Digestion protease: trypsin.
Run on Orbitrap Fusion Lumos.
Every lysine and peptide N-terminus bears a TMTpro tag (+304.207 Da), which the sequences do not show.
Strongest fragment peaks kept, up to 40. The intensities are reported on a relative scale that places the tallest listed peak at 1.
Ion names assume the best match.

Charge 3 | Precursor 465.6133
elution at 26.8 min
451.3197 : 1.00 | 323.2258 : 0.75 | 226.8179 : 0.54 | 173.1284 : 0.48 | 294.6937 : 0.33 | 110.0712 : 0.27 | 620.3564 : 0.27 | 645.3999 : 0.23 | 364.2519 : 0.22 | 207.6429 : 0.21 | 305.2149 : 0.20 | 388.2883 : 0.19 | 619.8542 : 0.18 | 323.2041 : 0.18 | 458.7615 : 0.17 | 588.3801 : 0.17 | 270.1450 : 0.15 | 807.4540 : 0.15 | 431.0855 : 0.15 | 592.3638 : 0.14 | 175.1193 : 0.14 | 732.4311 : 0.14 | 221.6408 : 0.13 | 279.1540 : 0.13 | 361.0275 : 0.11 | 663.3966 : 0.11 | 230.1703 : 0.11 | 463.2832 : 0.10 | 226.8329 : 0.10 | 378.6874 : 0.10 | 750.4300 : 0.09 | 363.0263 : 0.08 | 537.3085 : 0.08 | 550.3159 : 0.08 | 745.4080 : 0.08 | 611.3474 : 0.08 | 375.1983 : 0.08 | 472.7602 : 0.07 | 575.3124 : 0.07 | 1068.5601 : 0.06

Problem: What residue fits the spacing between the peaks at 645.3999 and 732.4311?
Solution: The step is 87.0312; serine (S) has residue mass 87.0320 and matches it.

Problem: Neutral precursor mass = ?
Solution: Take the m/z, subtract 1.00728, multiply what remains by 3, and you get 1393.818 Da.

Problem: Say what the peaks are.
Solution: 451.32 -> y1, 588.38 -> y2, 294.69 -> y2²⁺, 645.40 -> y3, 323.20 -> y3²⁺, 732.43 -> y4, 592.36 -> b3, 663.40 -> b4, 750.43 -> b5, 807.45 -> b6, 472.76 -> b7²⁺, 364.25 -> a1, 110.07 -> immonium H, 305.21 -> tag ion

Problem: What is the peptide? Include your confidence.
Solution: SISASGHK (secure)

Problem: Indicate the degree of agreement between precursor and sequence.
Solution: Theoretical m/z = 465.6131, thus error = +0.4 ppm.

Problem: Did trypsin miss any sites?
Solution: No, none.

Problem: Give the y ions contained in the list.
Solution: y1, y2, y3 and y4.

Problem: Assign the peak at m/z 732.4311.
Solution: m/z 732.4311 corresponds to y4, i.e. the last 4 residues (SGHK), charge 1+.